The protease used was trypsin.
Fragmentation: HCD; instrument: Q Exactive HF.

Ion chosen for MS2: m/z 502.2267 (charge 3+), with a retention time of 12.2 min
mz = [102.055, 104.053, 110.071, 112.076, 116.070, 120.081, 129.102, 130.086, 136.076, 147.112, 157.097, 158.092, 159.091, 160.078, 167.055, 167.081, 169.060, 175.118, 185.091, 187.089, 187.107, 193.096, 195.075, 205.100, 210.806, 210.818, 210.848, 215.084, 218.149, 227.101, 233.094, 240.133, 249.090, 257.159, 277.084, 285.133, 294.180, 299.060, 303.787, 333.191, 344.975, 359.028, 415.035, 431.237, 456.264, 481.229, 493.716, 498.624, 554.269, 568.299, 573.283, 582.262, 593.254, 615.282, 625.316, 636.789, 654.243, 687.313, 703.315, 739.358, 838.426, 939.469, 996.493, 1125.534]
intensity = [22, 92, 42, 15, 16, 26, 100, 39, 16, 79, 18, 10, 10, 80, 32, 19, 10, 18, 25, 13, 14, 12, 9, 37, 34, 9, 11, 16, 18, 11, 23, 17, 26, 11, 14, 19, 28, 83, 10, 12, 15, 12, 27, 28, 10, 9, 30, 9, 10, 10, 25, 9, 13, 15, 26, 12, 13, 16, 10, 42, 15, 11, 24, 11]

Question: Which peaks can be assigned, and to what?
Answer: 102.055 Imm-E; 104.053 Imm-M; 110.071 Imm-H; 120.081 Imm-F; 129.102 y1-18; 130.086 y1-17; 147.112 y1; 205.100 a2; 215.084 b2-18; 233.094 b2; 294.180 y2; 431.237 y3; 554.269 y10-18^2; 568.299 y4; 625.316 y5; 636.789 y11^2; 687.313 y12^2; 739.358 y6; 838.426 y7; 939.469 y8; 996.493 y9; 1125.534 y10

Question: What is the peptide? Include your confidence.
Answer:
  MTM[+15.9949]EGTVNGHHFK 0.99

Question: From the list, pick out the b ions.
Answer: b2.

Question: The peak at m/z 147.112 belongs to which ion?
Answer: At m/z 147.112 the ion is y1, which denotes the last residue (K), charge 1+.